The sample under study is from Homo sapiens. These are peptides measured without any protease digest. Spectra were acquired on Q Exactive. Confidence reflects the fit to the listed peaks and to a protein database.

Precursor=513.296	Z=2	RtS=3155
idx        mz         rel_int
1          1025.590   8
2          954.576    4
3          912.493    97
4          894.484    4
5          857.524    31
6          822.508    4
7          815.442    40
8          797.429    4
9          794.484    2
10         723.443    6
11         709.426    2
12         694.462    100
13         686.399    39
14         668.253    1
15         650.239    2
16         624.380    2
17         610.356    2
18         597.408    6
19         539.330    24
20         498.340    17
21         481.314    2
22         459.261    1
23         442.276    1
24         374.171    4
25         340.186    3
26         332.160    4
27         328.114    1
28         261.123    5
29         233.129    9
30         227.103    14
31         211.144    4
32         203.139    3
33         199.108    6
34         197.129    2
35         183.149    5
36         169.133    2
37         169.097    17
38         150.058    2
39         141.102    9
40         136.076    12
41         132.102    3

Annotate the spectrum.
  132.102 y1 +L
  442.276 y4 +RGP
  539.330 y5 +P
  686.399 y6 +F
  815.442 y7 +E
  912.493 y8 +P
  211.144 b2 +LP
  340.186 b3 +E
  797.429 b7
  894.484 b8 +P
  183.149 a2
  199.108 internal-PE-CO
  227.103 internal-PE
  374.171 internal-PEF

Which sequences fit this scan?
LPEFPRGPL
Estimated probability: 0.99

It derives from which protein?
Peroxisomal acyl-coenzyme A oxidase 3 (ACOX3, O15254), residues 13 to 21.